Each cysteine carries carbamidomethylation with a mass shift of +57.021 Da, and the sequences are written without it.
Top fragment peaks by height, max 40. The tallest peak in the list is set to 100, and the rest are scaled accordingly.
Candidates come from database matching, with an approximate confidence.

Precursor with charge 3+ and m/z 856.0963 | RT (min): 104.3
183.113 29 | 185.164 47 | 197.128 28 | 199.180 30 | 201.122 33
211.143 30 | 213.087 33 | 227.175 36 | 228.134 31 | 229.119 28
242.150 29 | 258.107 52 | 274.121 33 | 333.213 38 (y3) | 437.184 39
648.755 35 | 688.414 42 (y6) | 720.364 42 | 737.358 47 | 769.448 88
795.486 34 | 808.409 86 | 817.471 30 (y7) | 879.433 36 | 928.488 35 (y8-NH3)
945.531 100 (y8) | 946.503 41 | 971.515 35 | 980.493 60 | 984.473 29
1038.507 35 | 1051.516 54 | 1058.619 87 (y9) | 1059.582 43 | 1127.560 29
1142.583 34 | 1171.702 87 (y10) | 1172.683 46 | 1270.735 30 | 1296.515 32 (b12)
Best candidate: AM(+15.99)SQDGASQFQEVILQELELSVK, probability 0.90
Calculated mass: 2565.2632 Da
Mass error: +1.5 ppm
Share of listed intensity explained: 26%
Backbone bonds with an ion: 7 of 22
Residues the ladder does not order: A1-E12, L18-L20, S21-K23

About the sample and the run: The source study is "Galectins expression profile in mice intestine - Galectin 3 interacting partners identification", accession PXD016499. The biological material was derived from Mus musculus. The study asks whether glycolipid- and galectin-driven (GL-Lect) endocytosis operates in mouse intestinal enterocytes. Galectins in jejunum enterocyte lysates were enriched with lactose beads and identified by MS. His-tagged galectin-3 bound to jejunum (versus PBS alone) was pulled down with Ni-NTA to identify its binding partners. Sample conditions: strain: C57BL/6; material: jejunum enterocytes. Peptides were generated by digestion with trypsin. Tandem mass spectra were obtained by HCD.